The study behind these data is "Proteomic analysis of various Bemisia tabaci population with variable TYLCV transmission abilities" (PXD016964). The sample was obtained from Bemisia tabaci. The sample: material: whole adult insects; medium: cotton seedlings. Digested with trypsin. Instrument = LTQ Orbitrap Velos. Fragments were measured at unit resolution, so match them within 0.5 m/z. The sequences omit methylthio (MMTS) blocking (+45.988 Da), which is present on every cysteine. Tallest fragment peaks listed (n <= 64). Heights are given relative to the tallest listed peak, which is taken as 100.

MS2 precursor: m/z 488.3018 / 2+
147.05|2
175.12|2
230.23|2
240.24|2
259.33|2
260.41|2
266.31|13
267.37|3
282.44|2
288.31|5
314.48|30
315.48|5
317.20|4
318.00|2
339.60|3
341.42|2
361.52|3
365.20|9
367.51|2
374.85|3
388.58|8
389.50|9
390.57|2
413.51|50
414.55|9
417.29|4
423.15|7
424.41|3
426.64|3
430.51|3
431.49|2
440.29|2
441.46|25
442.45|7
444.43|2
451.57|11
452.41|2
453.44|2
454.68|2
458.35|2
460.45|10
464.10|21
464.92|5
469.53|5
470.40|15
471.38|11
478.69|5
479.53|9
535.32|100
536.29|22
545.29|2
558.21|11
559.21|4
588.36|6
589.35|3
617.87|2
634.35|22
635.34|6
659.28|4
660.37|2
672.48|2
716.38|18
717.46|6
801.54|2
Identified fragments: 147.05 y1, 240.24 b2-NH3, 317.20 y3, 479.53 parent-H2O²⁺, 535.32 y5, 536.29 y5+i, 588.36 b5, 716.38 b7, 717.46 b7+i, 801.54 a8
Proposed sequence: QKLAFAGLK
Probability correct: 98%
Modifications: none | Formula: C46H78N12O11 | Calculated mass: 974.5913 Da | Share of listed intensity explained: 31% | Backbone bonds with an ion: 5 of 8 | From protein: H/ACA ribonucleoprotein complex subunit 2 (BEMITA_LOCUS8273, A0A9P0ADH8) | Residues: 49-57 | Species: Bemisia tabaci | Neutral mass: 974.589 Da